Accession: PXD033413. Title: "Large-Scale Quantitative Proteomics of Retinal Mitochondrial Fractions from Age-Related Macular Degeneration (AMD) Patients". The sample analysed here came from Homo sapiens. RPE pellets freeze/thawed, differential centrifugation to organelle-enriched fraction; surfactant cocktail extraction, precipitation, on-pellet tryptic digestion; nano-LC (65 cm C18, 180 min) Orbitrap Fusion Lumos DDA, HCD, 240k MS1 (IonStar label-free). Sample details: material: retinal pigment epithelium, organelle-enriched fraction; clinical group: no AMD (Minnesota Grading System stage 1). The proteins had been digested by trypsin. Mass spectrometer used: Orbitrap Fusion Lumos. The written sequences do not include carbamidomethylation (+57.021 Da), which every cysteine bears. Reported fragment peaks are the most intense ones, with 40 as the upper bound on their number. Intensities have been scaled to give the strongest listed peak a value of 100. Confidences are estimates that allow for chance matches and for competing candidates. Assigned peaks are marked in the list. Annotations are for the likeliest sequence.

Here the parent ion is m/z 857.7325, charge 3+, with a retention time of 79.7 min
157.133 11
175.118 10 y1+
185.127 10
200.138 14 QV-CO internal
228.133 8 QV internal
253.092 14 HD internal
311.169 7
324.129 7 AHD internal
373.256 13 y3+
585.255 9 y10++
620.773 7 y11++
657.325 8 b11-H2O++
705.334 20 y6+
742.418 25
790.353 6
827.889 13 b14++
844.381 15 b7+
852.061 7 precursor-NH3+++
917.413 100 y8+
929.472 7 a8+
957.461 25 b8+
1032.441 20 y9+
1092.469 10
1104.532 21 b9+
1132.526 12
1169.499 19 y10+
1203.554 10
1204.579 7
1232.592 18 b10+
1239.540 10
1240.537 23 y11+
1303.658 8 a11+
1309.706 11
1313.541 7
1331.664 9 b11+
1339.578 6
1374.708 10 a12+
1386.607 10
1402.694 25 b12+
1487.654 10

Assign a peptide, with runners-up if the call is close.
NRDVEETLFQVAHDPDCGDVVR
Confidence: very strong, 99%
Next best: none in contention

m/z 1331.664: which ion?
The peak at m/z 1331.664 is assigned to b11+, which represents the first 11 residues (NRDVEETLFQV), charge 1+.

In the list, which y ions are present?
y1, y3, y6, y8, y9, y10 and y11.